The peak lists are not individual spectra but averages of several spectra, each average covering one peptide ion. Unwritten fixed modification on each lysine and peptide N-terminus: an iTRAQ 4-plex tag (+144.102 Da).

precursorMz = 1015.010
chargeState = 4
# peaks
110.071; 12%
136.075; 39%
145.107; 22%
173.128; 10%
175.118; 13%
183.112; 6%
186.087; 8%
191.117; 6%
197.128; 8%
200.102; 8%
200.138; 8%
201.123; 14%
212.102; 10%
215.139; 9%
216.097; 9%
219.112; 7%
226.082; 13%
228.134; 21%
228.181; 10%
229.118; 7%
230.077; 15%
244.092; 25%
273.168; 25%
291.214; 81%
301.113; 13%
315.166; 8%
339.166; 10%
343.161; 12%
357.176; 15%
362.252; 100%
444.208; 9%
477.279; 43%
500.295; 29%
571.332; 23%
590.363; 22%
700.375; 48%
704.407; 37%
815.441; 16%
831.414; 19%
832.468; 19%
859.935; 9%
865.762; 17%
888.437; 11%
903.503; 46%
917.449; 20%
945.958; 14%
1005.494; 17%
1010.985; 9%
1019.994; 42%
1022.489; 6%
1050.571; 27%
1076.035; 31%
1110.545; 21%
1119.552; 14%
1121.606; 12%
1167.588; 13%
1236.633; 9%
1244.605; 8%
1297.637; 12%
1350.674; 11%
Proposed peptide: QVQAEMGQIDSDKDGFISLNELNDAFAQNLDAK - 99%
Mods: only the fixed ones; Theoretical neutral mass: 4056.0112 Da; Matched intensity: 83%; Cleavages seen: 24 of 32; Protein: Endoplasmic reticulum-resident calcium binding protein (ERC, Q8IIR7); Species: Plasmodium falciparum; Stretches of unproven order: V2-Q3, Q8-D10, S11-K13, F16-I17, L19-E21
Peak annotations:
145.107: cleaved tag
173.128: int(IS-CO)
183.112: int(IS-H2O)
186.087: int(GQ)
191.117: int(AF-CO)
200.102: int(QA)
200.138: int(VQ-CO)
201.123: int(IS)
216.097: int(NE-CO)
219.112: int(AF)
226.082: int(NE-H2O)
228.134: int(VQ)
229.118: int(ID)
230.077: int(ND)
244.092: int(NE)
273.168: b1
291.214: y1
301.113: int(NDA)
315.166: int(SLN)
343.161: int(LND)
357.176: int(QID)
362.252: y2
444.208: int(QIDS)
477.279: y3
500.295: b3
571.332: b4
590.363: y4
700.375: b5
704.407: y5
815.441: y6-NH3
831.414: b6
832.468: y6
859.935: b13++
888.437: b7
903.503: y7
917.449: b14++
945.958: b15++
1010.985: b16-NH3++
1050.571: y8
1076.035: b17++
1110.545: b18-H2O++
1119.552: b18++
1121.606: y9
1167.588: b19-NH3++
1236.633: y10
1244.605: b10
1297.637: b21++
1350.674: y11

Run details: Species of origin: Plasmodium falciparum. Which fragmentation method? HCD.